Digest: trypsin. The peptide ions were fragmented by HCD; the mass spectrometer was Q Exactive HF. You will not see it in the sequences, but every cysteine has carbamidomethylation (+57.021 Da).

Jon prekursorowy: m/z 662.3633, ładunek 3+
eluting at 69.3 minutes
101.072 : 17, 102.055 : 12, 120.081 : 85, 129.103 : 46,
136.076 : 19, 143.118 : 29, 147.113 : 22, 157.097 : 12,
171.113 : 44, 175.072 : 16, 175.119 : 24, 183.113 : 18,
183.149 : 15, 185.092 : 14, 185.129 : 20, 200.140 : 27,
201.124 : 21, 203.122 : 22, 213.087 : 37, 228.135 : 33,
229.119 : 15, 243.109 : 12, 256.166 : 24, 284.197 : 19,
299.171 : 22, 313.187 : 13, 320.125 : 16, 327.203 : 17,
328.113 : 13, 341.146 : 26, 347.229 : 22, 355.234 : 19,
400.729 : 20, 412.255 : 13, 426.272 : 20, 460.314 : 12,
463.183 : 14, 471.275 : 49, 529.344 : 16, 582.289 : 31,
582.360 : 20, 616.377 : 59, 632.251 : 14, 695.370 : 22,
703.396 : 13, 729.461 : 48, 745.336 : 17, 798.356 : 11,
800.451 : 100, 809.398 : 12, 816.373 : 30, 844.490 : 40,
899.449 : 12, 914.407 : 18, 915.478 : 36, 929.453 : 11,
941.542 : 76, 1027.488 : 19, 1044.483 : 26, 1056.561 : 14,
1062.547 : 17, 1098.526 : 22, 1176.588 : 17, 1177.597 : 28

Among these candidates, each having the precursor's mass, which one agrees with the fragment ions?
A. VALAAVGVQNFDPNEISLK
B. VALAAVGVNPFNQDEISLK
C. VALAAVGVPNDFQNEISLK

A, sequence VALAAVGVQNFDPNEISLK. Matched ions (b and y): 14 for A, 8 for B and 9 for C.

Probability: 99%
Marked peaks:
immonium Q: 101.072
immonium E: 102.055
immonium F: 120.081
y1-H2O: 129.103
a2: 143.118
y1: 147.113
b2: 171.113
internal AVG: 228.135
internal ALA: 256.166
b3: 284.197
internal AAVG: 299.171
internal ALAA: 327.203
internal PNE: 341.146
y3: 347.229
b4: 355.234
y7++: 400.729
b5: 426.272
y4: 460.314
b7: 582.360
y6: 703.396
y7: 800.451
y8: 915.478
y9: 1062.547
y10: 1176.588